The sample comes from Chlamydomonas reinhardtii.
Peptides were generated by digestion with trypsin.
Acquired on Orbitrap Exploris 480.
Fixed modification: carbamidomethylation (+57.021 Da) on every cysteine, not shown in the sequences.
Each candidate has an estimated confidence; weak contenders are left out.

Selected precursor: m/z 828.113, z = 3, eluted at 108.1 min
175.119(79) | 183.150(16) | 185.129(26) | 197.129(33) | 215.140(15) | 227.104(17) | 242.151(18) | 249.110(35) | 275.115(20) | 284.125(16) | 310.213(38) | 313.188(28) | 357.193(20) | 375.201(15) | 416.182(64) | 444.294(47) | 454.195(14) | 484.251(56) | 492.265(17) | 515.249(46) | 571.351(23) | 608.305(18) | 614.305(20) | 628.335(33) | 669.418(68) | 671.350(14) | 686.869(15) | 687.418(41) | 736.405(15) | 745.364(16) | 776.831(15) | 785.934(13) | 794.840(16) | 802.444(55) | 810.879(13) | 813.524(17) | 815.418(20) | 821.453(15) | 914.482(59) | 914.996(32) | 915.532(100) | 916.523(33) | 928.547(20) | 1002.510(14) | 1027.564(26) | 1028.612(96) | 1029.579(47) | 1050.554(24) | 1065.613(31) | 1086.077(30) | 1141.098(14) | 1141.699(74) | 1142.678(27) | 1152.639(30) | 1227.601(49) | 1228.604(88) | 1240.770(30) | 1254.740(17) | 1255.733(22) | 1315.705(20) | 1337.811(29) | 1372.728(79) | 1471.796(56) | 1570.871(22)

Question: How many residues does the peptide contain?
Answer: Length: 23 residues.

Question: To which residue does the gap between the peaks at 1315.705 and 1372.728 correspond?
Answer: The two peaks differ by 57.023; this matches glycine (G), residue mass 57.021.

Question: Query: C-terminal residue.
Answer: Arginine (R).

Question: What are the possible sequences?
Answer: ALQAGDVWAVVGYSHDLVLLAER
Estimated probability: 0.90
Lower-ranked matches: none found

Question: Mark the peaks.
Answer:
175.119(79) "y1" | 183.150(16) "n/a" | 185.129(26) "b2" | 197.129(33) "n/a" | 215.140(15) "n/a" | 227.104(17) "n/a" | 242.151(18) "n/a" | 249.110(35) "n/a" | 275.115(20) "n/a" | 284.125(16) "n/a" | 310.213(38) "n/a" | 313.188(28) "b3" | 357.193(20) "y3-H2O" | 375.201(15) "y3" | 416.182(64) "n/a" | 444.294(47) "n/a" | 454.195(14) "n/a" | 484.251(56) "n/a" | 492.265(17) "n/a" | 515.249(46) "n/a" | 571.351(23) "n/a" | 608.305(18) "n/a" | 614.305(20) "n/a" | 628.335(33) "n/a" | 669.418(68) "n/a" | 671.350(14) "n/a" | 686.869(15) "y12^2" | 687.418(41) "n/a" | 736.405(15) "y13^2" | 745.364(16) "n/a" | 776.831(15) "n/a" | 785.934(13) "y14^2" | 794.840(16) "n/a" | 802.444(55) "n/a" | 810.879(13) "n/a" | 813.524(17) "y7" | 815.418(20) "n/a" | 821.453(15) "y15^2" | 914.482(59) "n/a" | 914.996(32) "n/a" | 915.532(100) "n/a" | 916.523(33) "n/a" | 928.547(20) "y8" | 1002.510(14) "n/a" | 1027.564(26) "n/a" | 1028.612(96) "n/a" | 1029.579(47) "n/a" | 1050.554(24) "n/a" | 1065.613(31) "y9" | 1086.077(30) "n/a" | 1141.098(14) "y21-NH3^2" | 1141.699(74) "n/a" | 1142.678(27) "n/a" | 1152.639(30) "y10" | 1227.601(49) "n/a" | 1228.604(88) "n/a" | 1240.770(30) "n/a" | 1254.740(17) "n/a" | 1255.733(22) "n/a" | 1315.705(20) "y11" | 1337.811(29) "n/a" | 1372.728(79) "y12" | 1471.796(56) "y13" | 1570.871(22) "y14"
Likely interfering peptide: KGDLNVGMVLILPEGFELAPPDR/3 at m/z 827.45, with y4 484.25, b9 914.48, b10 1027.56, y11 1227.60